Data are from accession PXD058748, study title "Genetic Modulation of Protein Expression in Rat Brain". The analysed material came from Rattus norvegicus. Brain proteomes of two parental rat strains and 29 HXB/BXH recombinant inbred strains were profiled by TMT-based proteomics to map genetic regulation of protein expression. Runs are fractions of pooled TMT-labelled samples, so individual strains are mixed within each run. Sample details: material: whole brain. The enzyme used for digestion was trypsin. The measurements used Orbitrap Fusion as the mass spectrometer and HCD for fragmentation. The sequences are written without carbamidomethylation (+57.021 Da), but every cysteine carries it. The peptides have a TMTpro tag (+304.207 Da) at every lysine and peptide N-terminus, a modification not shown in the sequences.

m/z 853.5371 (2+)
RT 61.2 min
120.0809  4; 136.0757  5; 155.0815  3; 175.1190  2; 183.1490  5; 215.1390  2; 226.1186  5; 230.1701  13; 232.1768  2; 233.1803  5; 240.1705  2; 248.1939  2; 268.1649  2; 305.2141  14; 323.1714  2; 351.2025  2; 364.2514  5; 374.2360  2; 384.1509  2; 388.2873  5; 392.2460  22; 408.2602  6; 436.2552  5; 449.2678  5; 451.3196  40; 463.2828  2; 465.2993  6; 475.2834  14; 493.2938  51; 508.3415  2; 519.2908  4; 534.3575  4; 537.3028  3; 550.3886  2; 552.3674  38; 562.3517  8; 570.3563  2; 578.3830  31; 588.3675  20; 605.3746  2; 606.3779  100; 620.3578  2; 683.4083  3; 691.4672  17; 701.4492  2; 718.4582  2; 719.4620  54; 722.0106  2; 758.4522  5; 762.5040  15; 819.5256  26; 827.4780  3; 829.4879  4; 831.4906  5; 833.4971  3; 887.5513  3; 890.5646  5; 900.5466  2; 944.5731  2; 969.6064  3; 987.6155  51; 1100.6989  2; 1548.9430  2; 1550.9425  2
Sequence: STLIPAGPITK
Estimated confidence: high, 99%
Elemental formula: C66[13C]14H138N14[15N]4O21; Calculated mass: 1705.0635 Da; Error: -2.3 ppm; Intensity explained: 82%; Source protein: Family with sequence similarity 117, member B (Fam117b, F1M8D5)
Peak labels:
451.3196: y1
552.3674: y2
762.5040: y4
819.5256: y5
890.5646: y6
987.6155: y7
1100.6989: y8
392.2460: b1
493.2938: b2
606.3779: b3
719.4620: b4
887.5513: b6
944.5731: b7
534.3575: y2-H2O
969.6064: y7-H2O
475.2834: b2-H2O
588.3675: b3-H2O
701.4492: b4-H2O
364.2514: a1
465.2993: a2
578.3830: a3
691.4672: a4
155.0815: int. GP
215.1390: int. TL
226.1186: int. PAG
268.1649: int. GPI
323.1714: int. PAGP
436.2552: int. PAGPI
537.3028: int. PAGPIT
305.2141: whole tag